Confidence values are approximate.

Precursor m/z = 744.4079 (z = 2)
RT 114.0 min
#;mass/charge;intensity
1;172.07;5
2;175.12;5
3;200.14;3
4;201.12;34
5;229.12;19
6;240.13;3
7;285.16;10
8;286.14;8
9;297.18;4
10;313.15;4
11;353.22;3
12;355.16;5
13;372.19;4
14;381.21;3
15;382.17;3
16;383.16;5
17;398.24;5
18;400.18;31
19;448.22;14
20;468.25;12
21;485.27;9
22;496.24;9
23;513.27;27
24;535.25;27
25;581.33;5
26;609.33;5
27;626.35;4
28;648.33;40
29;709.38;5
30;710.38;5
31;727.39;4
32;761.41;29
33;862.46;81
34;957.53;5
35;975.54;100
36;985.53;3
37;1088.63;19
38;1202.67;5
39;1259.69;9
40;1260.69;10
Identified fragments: 175.12 [y1]; 448.22 [y4]; 535.25 [y5]; 648.33 [y6]; 761.41 [y7]; 381.21 [y7(2+)]; 862.46 [y8]; 975.54 [y9]; 1088.63 [y10]; 1202.67 [y11]; 1259.69 [y12]; 229.12 [b2]; 286.14 [b3]; 400.18 [b4]; 513.27 [b5]; 626.35 [b6]; 727.39 [b7]; 957.53 [y9-H2O]; 382.17 [b4-H2O]; 383.16 [b4-NH3]; 496.24 [b5-NH3]; 609.33 [b6-NH3]; 709.38 [b7-H2O]; 710.38 [b7-NH3]; 201.12 [a2]; 372.19 [a4]; 485.27 [a5]; 172.07 [internal GN]; 285.16 [internal LGN]; 398.24 [internal LGNI]; 1260.69 [y12 iso1]
Assignment: DLGNILTILSGSER
Chance of being right: 99%
PTMs: none | Error: +1.4 ppm | Protein match: Long-chain-fatty-acid--AMP ligase FadD28 (fadD28, P9WQ59) | Species: Mycobacterium tuberculosis | Measured neutral mass: 1486.801 Da | Residues whose order the peaks leave open: D1-L2, G11-E13

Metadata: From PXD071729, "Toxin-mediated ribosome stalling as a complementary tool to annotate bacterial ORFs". This sample is of Mycobacterium tuberculosis H37Rv origin. Protease for the digest: trypsin. Source instrument: Orbitrap Eclipse.